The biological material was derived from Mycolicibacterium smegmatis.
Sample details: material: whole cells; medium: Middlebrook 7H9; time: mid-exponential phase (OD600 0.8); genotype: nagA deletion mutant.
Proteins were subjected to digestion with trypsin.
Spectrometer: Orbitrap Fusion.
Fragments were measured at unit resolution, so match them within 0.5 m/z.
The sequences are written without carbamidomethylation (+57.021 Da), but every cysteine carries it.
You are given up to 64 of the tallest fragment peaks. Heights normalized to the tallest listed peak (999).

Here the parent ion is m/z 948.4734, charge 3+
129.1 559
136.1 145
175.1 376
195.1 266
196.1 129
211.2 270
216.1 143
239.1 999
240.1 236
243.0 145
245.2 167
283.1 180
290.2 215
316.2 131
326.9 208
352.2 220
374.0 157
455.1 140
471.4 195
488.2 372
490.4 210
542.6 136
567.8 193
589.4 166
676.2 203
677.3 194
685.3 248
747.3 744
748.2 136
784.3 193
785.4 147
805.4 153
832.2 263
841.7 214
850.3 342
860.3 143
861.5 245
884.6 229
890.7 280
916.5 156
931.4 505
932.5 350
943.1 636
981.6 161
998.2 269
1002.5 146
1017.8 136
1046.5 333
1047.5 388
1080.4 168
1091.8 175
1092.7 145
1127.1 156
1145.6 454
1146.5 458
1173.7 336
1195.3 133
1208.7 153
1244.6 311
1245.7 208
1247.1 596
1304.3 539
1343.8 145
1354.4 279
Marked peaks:
  175.1 y1
  290.2 y2
  488.2 y4
  589.4 y5
  676.2 y6
  747.3 y7
  860.3 y8
  931.4 y9
  1046.5 y10
  1145.6 y11
  1244.6 y12
  1080.4 y20(2+)
  1247.1 y23(2+)
  239.1 b2
  352.2 b3
  685.3 b6
  784.3 b7
  850.3 b15(2+)
  211.2 a2
  890.7 b25(3+) or b16-H2O(2+)
  748.2 y7 iso1
  932.5 y9 iso1
  1245.7 y12 iso1
Candidates, best first:
#1 HTIFGEVVDEESQKVVDAIASTPTDR (0.99)
Calculated mass: 2842.3985 Da | Intensity explained: 46% | Cleavages seen: 15 of 25 | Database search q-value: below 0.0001 | From protein: Peptidyl-prolyl cis-trans isomerase (MSMEG_0024, A0QNF6) | Protein positions: 134-159 | Organism: Mycolicibacterium smegmatis